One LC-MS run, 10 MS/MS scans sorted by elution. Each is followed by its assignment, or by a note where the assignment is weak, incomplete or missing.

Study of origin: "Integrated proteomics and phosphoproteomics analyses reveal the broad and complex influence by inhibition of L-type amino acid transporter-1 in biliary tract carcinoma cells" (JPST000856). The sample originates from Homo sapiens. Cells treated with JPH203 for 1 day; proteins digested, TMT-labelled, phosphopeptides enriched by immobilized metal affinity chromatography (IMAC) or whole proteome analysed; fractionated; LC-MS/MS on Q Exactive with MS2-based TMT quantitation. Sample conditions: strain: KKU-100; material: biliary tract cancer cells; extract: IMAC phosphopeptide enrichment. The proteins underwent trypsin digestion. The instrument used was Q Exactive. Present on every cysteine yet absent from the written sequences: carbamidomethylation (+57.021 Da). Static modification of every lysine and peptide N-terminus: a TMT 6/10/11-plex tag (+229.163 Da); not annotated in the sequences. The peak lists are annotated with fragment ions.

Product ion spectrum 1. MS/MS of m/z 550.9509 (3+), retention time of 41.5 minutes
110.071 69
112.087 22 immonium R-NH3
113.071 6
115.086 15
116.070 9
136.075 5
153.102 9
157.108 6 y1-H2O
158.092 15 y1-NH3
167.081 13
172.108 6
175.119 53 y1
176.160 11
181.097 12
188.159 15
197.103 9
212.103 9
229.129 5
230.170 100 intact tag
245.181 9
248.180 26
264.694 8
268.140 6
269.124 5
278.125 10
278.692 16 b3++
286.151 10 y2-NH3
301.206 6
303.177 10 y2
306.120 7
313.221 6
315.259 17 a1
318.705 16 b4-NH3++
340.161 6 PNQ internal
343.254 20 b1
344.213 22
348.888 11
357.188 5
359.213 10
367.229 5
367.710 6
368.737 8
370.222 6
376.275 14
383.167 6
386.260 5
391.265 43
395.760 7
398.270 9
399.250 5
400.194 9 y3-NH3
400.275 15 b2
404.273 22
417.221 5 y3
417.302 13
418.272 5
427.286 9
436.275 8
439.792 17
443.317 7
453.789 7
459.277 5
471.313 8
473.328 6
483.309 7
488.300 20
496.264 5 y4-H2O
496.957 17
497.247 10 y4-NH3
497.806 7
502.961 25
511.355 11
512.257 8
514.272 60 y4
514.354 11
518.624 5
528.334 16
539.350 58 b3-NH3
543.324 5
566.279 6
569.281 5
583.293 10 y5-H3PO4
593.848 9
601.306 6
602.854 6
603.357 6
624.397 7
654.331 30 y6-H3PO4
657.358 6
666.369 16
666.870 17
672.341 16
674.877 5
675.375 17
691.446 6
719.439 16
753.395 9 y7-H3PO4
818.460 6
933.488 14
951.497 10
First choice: IGRPM(+15.99)VAS(+79.97)PNQR [near certain, 99%]
Calculated mass: 1649.8276 Da

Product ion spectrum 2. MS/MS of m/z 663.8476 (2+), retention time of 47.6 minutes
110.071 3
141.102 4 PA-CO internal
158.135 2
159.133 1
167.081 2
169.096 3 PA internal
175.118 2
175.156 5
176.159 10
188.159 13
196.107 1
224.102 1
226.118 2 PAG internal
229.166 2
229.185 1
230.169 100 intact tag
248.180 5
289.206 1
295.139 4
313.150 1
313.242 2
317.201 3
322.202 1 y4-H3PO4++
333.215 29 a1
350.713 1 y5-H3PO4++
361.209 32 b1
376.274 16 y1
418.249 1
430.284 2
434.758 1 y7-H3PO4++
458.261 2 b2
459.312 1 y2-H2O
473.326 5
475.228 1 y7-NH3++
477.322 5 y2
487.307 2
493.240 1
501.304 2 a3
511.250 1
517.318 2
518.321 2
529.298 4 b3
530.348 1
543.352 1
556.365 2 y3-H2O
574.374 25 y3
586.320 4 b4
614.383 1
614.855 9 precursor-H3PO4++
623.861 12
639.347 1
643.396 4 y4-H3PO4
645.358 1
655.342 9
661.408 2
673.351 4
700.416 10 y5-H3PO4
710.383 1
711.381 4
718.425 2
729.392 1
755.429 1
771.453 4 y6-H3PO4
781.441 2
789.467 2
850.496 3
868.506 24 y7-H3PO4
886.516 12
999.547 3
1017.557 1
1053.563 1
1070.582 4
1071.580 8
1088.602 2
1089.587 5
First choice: MPAGS(+79.97)PTK [near certain, 99%]
Calculated mass: 1325.6820 Da

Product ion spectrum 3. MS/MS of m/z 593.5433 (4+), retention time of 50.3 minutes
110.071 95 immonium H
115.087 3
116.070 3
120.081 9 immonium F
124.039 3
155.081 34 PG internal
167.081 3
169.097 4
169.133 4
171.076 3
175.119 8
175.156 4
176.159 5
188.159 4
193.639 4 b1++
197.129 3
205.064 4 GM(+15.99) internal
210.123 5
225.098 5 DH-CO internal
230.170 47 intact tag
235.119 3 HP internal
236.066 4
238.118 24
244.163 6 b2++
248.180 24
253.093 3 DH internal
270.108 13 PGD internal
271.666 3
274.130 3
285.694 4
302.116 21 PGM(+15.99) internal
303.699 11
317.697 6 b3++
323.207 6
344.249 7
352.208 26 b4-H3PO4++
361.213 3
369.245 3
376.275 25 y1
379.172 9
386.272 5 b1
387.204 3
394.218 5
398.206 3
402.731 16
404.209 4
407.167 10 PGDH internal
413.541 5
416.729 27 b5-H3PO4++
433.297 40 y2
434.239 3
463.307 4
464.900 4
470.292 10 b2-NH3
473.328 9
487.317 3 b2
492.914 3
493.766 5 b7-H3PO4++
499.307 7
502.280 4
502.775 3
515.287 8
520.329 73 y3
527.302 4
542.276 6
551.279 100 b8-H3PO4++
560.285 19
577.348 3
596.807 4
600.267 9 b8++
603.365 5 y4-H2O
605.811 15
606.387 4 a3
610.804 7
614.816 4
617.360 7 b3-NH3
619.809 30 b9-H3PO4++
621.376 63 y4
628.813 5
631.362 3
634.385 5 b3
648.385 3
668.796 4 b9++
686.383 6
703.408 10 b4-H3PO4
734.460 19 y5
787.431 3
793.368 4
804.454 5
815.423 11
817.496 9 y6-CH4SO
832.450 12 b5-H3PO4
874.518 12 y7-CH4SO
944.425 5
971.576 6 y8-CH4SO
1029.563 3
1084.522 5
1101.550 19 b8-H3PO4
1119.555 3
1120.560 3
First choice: RTFS(+79.97)EPGDHPGM(+15.99)LTSGK [near certain, 99%]
Calculated mass: 2370.1445 Da

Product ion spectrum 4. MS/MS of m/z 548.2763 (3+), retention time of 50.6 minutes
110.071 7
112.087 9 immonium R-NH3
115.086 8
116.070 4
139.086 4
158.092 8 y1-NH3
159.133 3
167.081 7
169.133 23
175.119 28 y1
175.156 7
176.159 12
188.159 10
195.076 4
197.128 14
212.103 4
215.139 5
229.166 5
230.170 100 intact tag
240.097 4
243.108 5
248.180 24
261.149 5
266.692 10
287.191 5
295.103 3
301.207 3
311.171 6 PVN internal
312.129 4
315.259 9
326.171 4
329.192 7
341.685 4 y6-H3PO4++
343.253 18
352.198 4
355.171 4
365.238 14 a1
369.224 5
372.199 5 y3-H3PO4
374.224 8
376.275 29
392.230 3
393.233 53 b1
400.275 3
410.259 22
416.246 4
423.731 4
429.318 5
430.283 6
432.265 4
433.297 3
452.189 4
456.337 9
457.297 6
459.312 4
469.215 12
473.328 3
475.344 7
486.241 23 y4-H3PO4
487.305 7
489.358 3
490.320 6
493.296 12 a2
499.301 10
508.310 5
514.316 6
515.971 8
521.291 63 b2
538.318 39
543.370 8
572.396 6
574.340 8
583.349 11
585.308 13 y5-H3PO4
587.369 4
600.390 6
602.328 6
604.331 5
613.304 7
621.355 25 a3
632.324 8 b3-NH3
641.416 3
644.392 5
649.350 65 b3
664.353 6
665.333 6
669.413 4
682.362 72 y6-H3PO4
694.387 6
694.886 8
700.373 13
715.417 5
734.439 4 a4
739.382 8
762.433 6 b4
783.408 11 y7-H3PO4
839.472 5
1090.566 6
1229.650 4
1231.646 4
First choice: YQQITPVNQS(+79.97)R [near certain, 99%]
Calculated mass: 1641.8079 Da

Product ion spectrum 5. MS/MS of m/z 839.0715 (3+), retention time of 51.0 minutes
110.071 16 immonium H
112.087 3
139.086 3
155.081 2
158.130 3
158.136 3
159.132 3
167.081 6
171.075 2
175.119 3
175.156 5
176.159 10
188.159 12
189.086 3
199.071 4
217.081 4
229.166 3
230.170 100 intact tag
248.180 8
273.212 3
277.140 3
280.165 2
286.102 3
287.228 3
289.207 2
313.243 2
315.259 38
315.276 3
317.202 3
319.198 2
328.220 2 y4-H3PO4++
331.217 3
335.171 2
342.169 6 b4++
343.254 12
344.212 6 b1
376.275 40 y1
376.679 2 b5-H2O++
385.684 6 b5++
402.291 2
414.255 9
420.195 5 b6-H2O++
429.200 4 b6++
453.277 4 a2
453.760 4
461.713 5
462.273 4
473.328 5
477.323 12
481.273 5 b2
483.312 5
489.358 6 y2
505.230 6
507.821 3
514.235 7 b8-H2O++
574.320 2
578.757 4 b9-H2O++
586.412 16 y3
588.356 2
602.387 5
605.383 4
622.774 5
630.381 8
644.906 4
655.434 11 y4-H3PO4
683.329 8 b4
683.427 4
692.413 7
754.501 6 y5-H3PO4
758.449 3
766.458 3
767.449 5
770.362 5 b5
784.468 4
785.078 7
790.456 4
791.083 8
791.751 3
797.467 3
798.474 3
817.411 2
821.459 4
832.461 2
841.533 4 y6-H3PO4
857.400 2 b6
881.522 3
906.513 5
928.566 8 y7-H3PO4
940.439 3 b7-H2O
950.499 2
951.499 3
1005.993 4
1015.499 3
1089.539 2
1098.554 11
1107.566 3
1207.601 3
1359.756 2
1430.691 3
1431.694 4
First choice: NHSDSSTSESEVSSVS(+79.97)PLK [near certain, 98%]
Calculated mass: 2514.1893 Da

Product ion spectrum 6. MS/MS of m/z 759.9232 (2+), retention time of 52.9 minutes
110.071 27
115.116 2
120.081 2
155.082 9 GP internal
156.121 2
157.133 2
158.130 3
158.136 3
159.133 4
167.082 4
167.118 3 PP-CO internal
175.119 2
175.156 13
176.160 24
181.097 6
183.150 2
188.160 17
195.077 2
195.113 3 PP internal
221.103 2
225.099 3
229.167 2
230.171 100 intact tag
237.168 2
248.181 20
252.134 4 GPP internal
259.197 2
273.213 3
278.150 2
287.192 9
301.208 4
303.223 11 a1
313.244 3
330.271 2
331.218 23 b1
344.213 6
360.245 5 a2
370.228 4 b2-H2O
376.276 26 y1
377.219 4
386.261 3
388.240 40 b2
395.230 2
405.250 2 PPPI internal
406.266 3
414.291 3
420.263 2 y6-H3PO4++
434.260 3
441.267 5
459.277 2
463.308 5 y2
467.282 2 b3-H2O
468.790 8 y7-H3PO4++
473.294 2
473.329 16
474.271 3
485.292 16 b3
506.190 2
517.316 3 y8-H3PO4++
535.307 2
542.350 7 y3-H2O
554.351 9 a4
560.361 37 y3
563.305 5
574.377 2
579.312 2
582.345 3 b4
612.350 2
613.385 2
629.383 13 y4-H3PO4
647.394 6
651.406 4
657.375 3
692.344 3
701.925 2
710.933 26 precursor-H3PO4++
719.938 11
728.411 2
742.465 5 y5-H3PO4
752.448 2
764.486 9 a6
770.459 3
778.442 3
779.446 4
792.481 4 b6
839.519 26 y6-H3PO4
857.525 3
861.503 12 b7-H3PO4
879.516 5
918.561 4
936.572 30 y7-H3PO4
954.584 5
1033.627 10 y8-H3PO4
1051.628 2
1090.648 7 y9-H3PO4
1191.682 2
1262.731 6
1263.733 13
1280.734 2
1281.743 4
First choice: TGPPPIS(+79.97)PSK [near certain, 99%]
Calculated mass: 1517.8260 Da

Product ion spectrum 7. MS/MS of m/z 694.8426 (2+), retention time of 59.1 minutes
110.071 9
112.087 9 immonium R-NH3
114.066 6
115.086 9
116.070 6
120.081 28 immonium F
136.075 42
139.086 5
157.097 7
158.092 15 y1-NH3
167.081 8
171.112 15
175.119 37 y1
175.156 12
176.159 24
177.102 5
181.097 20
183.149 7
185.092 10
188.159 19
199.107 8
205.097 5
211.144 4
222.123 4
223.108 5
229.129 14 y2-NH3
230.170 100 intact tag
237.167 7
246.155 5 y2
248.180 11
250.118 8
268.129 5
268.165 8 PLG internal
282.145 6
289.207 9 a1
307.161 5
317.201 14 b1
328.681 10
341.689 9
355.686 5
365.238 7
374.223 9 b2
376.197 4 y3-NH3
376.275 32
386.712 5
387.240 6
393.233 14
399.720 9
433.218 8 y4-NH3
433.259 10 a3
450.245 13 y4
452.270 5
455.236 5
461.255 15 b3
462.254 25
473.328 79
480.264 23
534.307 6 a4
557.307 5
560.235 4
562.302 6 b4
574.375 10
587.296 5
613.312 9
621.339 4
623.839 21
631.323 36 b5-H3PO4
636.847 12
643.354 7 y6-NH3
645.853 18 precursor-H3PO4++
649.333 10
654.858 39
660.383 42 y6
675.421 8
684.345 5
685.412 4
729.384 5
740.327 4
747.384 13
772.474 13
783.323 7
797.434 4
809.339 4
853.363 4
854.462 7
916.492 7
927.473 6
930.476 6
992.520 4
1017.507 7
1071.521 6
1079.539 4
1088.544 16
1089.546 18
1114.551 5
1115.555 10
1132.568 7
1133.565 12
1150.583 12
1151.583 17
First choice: SGSTS(+79.97)PLGFAR [near certain, 98%]
Calculated mass: 1387.6700 Da

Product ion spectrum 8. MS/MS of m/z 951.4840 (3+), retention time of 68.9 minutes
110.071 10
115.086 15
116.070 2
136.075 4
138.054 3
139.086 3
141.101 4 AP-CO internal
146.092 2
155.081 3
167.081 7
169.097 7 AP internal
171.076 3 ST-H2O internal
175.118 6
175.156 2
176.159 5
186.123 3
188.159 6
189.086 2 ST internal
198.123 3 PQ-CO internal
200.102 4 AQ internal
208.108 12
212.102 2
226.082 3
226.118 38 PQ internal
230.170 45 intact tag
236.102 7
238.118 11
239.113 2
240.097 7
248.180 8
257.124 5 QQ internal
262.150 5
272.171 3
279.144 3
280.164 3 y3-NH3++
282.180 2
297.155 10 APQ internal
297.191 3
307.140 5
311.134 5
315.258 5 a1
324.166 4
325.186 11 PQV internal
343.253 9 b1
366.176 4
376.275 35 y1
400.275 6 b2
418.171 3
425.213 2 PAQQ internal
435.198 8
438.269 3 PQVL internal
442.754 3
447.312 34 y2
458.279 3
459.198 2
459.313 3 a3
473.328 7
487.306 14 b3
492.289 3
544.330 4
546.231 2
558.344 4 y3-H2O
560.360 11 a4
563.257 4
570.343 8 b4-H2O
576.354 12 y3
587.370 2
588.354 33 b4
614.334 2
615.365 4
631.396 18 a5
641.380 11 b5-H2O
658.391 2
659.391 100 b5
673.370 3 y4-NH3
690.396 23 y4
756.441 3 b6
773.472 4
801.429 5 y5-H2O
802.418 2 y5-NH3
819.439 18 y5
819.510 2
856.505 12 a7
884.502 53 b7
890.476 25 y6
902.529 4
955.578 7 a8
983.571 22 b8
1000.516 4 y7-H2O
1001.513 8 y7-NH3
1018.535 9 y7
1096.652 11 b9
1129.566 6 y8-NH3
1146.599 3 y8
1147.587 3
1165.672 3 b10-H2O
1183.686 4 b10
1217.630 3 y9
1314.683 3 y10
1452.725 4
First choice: LGSTAPQVLSTSS(+79.97)PAQQAENEAK [toss-up, 60%]; else LGSTAPQVLSTS(+79.97)SPAQQAENEAK [long shot, 20%]; else LGSTAPQVLST(+79.97)SSPAQQAENEAK [long shot, 15%]

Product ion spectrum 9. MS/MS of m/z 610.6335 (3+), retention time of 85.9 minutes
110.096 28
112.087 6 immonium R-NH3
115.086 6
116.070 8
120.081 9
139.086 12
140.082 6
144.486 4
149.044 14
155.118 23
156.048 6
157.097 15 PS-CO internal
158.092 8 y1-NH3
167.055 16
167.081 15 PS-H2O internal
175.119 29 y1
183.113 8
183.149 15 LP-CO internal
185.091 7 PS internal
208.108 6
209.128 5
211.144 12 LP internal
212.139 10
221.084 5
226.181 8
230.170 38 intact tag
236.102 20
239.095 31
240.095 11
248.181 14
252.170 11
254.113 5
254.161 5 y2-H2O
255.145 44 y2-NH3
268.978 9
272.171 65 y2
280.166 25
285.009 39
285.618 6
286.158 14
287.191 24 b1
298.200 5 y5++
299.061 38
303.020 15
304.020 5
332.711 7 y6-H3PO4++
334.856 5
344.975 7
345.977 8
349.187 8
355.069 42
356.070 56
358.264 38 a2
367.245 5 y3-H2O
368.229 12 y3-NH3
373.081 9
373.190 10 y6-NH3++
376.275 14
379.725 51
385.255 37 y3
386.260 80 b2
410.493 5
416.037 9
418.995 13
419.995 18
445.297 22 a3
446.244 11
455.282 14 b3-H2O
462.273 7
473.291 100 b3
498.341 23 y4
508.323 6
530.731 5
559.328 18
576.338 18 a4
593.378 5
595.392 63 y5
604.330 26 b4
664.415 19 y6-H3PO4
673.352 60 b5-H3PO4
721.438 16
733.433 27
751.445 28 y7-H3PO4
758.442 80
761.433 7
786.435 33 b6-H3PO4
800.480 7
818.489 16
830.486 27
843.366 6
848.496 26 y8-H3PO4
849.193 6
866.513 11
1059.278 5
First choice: GVSMS(+79.97)LPSS(+79.97)PLLPR [very likely, 95%]
Calculated mass: 1828.8762 Da

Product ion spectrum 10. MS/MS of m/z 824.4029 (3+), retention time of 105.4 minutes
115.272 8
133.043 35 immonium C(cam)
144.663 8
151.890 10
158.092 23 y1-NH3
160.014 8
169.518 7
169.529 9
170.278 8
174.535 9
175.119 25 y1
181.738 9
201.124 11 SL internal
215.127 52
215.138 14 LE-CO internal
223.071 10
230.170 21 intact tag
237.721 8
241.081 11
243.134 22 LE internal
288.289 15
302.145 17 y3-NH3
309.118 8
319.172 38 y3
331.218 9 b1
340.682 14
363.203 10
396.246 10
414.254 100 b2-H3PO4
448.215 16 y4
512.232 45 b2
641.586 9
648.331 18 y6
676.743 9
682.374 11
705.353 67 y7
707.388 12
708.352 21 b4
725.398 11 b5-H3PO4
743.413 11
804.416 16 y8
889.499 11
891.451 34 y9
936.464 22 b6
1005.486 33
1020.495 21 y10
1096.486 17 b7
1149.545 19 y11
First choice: TT(+79.97)PVDLCLLEESVGSLEGSR [near certain, 98%]
Calculated mass: 2470.1865 Da